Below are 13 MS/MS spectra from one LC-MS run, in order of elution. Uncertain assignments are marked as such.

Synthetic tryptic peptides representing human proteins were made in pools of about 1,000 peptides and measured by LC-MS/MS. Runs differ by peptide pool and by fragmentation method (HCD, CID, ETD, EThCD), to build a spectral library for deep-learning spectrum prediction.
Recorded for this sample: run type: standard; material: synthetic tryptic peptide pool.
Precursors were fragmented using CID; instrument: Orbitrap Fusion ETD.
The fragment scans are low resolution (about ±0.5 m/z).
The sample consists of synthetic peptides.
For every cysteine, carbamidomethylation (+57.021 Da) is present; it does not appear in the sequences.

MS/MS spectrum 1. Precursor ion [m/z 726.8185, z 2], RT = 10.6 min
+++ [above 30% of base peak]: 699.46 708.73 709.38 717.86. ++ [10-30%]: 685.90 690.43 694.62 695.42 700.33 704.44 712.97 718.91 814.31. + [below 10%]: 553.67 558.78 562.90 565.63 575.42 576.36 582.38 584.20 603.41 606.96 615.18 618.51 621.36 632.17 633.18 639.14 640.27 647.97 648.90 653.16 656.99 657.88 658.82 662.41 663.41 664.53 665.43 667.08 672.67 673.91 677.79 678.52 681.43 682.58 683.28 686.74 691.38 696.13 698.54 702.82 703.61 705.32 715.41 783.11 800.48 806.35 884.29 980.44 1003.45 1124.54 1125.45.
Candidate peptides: unidentified
Neutral mass: 1451.622 Da

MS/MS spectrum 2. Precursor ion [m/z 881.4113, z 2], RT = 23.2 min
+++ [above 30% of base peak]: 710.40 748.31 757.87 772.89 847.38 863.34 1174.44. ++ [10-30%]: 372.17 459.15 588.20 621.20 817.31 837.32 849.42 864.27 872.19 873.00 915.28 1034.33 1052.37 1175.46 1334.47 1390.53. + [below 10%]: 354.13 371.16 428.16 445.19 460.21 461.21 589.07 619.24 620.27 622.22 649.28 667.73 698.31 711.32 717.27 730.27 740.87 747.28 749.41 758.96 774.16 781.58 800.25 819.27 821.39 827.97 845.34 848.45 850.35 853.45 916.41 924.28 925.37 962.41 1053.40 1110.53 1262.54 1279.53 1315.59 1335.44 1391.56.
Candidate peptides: no reliable match
Neutral mass: 1760.808 Da

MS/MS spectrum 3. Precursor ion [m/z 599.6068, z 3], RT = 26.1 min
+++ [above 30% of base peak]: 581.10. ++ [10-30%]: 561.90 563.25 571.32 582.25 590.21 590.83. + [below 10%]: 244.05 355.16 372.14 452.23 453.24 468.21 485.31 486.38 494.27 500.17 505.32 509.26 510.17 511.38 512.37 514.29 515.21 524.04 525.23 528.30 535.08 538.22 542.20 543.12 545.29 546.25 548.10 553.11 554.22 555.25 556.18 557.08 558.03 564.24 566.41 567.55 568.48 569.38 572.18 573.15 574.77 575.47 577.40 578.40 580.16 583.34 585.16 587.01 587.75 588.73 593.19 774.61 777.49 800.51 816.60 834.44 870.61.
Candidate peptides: no confident match
Neutral mass: 1795.799 Da

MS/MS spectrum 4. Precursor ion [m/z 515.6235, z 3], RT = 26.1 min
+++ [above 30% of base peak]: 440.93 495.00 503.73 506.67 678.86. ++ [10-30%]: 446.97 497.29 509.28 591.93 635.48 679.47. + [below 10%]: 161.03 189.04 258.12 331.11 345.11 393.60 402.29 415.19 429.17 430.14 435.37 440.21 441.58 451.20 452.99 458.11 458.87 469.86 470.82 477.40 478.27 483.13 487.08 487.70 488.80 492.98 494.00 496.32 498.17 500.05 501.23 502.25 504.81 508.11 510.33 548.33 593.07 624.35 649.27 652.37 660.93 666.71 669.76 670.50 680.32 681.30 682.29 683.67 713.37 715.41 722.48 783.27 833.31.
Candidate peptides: no peptide assigned
Neutral mass: 1543.849 Da

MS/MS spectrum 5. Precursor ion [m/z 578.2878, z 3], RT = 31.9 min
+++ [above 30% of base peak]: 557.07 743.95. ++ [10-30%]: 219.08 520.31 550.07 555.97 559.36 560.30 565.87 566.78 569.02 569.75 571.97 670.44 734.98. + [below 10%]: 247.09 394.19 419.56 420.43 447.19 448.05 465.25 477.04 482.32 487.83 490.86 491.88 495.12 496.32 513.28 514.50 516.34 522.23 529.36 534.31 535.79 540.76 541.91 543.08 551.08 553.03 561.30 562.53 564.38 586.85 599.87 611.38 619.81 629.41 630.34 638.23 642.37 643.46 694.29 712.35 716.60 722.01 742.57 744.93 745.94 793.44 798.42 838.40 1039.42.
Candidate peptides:
1. M[+15.9949]VFTQAPAEIM[+15.9949]GHLR 99%
Bonds covered: 9 of 14; Neutral mass: 1731.842 Da
Peak labels: 219.08 a2, 247.09 b2, 394.19 b3, 482.32 y4, 495.12 b4, 520.31 y9^2, 555.97 y10^2, 619.81 y11^2, 629.41 y5, 670.44 y12^2, 694.29 b6, 734.98 y13-H2O^2, 742.57 y6, 743.95 y13^2, 793.44 y14^2, 1039.42 y9

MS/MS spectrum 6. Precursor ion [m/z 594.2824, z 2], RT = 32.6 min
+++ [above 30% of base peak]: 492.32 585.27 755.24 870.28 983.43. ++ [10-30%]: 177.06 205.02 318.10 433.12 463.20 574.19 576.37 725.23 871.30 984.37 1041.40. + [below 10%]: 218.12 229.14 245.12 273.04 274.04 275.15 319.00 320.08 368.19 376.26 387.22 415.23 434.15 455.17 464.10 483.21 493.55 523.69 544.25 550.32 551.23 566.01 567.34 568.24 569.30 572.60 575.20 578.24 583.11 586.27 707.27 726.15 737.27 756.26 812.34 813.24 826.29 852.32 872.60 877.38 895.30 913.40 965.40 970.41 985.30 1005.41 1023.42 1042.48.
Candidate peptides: no reliable match
Neutral mass: 1186.550 Da

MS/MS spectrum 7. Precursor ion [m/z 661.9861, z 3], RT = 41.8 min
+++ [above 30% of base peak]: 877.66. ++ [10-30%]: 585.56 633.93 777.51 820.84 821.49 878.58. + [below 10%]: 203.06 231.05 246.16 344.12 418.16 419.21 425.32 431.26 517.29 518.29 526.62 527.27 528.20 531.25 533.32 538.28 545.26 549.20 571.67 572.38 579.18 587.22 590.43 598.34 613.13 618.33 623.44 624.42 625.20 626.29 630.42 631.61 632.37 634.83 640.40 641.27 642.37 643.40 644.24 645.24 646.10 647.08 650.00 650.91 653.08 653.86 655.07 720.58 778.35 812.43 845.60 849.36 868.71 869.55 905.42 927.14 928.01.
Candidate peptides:
1. MVISNIFNTDYHM[+15.9949]NLR 99%
Bonds covered: 8 of 15; Neutral mass: 1982.936 Da
Peak labels: 203.06 a2, 231.05 b2, 344.12 b3, 425.32 y6^2, 527.27 b5-H2O, 531.25 y4-H2O, 533.32 y8^2, 585.56 y14^3, 590.43 y9^2, 640.40 b6-H2O, 720.58 y11^2, 777.51 y12^2, 820.84 y13^2, 877.66 y14^2, 927.14 y15^2

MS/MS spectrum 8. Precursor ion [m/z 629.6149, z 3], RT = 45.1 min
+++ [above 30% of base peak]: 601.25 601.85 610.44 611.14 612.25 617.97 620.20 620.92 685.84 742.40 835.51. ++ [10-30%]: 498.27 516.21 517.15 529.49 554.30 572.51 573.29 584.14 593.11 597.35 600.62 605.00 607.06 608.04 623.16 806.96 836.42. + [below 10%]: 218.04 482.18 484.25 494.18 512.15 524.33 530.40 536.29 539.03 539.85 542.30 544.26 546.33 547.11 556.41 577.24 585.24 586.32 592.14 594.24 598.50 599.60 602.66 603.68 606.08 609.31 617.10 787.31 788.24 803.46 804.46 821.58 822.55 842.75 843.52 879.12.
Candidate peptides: no reliable match
Neutral mass: 1885.823 Da

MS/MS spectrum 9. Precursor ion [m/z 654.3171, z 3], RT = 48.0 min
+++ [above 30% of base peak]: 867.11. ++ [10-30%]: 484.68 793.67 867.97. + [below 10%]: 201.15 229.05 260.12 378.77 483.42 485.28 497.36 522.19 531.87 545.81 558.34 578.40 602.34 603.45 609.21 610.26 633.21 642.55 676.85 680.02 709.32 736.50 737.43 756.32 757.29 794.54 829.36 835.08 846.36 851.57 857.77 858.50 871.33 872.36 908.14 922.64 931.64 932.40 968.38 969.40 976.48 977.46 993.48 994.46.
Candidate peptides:
1. VEFNLKDFPDFSM[+15.9949]DLK 99%
Bonds covered: 11 of 15; Neutral mass: 1959.929 Da
Peak labels: 201.15 a2, 229.05 b2, 260.12 y2, 484.68 y8^2, 497.36 b8^2, 558.34 y9^2, 609.21 y5, 610.26 y5 M+1, 680.02 y11^2, 736.50 y12^2, 756.32 y6, 757.29 y6 M+1, 793.67 y13^2 or b13^2, 851.57 b14^2, 867.11 y14^2, 871.33 y7, 872.36 y7 M+1, 908.14 b15^2, 931.64 y15^2, 968.38 y8, 969.40 y8 M+1, 993.48 b8, 994.46 b8 M+1

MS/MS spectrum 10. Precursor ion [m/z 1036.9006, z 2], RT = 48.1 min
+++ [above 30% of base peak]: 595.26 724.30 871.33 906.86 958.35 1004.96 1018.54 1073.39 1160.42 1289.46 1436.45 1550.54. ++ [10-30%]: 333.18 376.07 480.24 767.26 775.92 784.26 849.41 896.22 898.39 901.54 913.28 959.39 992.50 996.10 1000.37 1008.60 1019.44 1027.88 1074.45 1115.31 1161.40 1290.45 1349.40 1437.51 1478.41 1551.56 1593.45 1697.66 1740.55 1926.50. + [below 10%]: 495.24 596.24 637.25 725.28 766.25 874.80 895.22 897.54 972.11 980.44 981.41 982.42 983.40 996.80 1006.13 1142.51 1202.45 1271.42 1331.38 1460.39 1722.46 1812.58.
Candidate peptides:
1. MEDFNM[+15.9949]ESDSFEDFWK 99%
Bonds covered: 14 of 15; Neutral mass: 2071.787 Da
Peak labels: 333.18 y2, 376.07 b3, 480.24 y3, 495.24 a4, 595.26 y4, 596.24 y4 M+1, 637.25 b5, 724.30 y5, 725.28 y5 M+1, 766.25 b6-H2O, 767.26 b6-NH3, 775.92 y12^2, 784.26 b6, 849.41 y13^2, 871.33 y6, 895.22 b7-H2O, 896.22 b7-NH3, 906.86 y14^2, 913.28 b7, 958.35 y7, 959.39 y7 M+1, 1000.37 b8, 1027.88 precursor-H2O^2, 1073.39 y8, 1074.45 y8 M+1, 1115.31 b9, 1142.51 y9-H2O, 1160.42 y9, 1161.40 y9 M+1, 1202.45 b10, 1271.42 y10-H2O, 1289.46 y10, 1290.45 y10 M+1, 1331.38 b11-H2O, 1349.40 b11, 1436.45 y11, 1437.51 y11 M+1, 1460.39 b12-H2O, 1478.41 b12, 1550.54 y12, 1551.56 y12 M+1, 1593.45 b13, 1697.66 y13, 1722.46 b14-H2O, 1740.55 b14, 1812.58 y14, 1926.50 b15

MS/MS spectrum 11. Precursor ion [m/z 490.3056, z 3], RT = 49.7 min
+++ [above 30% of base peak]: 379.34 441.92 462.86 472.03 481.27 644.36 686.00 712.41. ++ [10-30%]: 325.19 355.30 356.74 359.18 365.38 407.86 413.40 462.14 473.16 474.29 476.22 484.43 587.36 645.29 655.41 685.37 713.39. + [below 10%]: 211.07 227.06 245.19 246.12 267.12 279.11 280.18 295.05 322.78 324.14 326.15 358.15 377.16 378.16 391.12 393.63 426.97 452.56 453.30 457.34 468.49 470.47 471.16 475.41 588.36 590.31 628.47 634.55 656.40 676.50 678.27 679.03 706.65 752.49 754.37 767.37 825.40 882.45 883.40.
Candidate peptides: unassigned
Neutral mass: 1467.895 Da

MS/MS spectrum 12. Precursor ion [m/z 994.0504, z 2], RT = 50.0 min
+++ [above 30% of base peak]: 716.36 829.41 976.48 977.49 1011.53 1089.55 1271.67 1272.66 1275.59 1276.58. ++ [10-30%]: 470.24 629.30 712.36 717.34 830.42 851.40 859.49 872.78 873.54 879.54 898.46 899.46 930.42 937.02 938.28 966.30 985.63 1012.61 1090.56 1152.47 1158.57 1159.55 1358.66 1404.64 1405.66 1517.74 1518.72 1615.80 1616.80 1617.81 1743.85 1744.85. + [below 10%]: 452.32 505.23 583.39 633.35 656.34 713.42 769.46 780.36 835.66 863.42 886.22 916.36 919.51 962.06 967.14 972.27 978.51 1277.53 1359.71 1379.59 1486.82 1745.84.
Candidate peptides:
1. IEKVLEWLFISQEQPK 99%
Bonds covered: 12 of 15; Neutral mass: 1986.086 Da
Peak labels: 452.32 b4-H2O, 470.24 b4, 583.39 b5, 629.30 y5, 712.36 b6, 713.42 b6 M+1, 716.36 y6, 717.34 y6 M+1, 829.41 y7, 830.42 y7 M+1, 898.46 b7, 899.46 b7 M+1, 976.48 y8, 977.49 y8 M+1, 1011.53 b8, 1012.61 b8 M+1, 1089.55 y9, 1090.56 y9 M+1, 1158.57 b9, 1159.55 b9 M+1, 1271.67 b10, 1272.66 b10 M+1, 1275.59 y10, 1276.58 y10 M+1, 1358.66 b11, 1359.71 b11 M+1, 1404.64 y11, 1405.66 y11 M+1, 1486.82 b12, 1517.74 y12, 1518.72 y12 M+1, 1615.80 b13, 1616.80 y13, 1617.81 y13 M+1, 1743.85 b14

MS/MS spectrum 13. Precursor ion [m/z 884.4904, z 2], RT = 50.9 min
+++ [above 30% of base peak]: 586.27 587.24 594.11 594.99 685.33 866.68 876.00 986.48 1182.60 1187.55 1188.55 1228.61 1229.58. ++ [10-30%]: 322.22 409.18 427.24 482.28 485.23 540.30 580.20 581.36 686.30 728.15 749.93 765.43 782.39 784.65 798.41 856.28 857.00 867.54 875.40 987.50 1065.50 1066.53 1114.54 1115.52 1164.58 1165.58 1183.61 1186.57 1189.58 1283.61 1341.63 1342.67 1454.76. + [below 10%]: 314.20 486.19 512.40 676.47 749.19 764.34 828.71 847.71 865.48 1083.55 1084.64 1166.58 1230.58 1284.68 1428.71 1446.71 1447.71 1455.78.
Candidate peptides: none found
Neutral mass: 1766.966 Da